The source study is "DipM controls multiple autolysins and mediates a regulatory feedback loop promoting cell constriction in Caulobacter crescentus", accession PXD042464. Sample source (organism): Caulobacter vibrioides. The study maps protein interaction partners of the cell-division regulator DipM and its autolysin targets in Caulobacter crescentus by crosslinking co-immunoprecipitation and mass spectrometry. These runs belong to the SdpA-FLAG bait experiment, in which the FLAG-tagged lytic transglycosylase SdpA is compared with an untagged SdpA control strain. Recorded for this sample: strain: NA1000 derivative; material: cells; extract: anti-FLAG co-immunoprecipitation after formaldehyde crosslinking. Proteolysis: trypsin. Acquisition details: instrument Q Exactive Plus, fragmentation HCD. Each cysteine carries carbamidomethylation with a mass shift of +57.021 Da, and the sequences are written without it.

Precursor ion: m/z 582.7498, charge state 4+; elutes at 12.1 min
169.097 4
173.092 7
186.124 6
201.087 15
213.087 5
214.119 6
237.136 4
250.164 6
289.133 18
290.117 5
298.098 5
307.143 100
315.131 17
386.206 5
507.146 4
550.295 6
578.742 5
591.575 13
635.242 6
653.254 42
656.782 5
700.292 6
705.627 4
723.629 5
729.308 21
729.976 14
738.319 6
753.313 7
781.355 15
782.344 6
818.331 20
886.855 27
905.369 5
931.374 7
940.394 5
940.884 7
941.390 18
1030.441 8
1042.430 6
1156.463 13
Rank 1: AAAENVHCYGVNTCKGSSDCK
Est. probability: 0.99
Mods: only the fixed ones
Precursor error: -1.2 ppm
Explained intensity: 80%
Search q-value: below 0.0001
From protein: Silver efflux pump (CCNA_03001, A0A0H3CDN1)
Residues: 38-58
Organism: Caulobacter vibrioides
Neutral mass: 2326.970 Da
Stretches of unproven order: E4-V6, G10-V11, G16-D19, C20-K21
Peaks accounted for: 173.092 is int. AE-28; 186.124 is a3; 201.087 is int. AE; 214.119 is b3; 237.136 is int. VH; 289.133 is y2-18; 290.117 is y2-17; 298.098 is int. HC; 307.143 is y2; 315.131 is int. AEN; 578.742 is y10^2; 591.575 is y15^3; 635.242 is y6-18; 653.254 is y6; 656.782 is y12^2; 705.627 is y18^3; 729.308 is y19^3; 738.319 is y13^2; 781.355 is y7; 818.331 is y14^2; 886.855 is y15^2; 941.390 is y8; 1042.430 is y9; 1156.463 is y10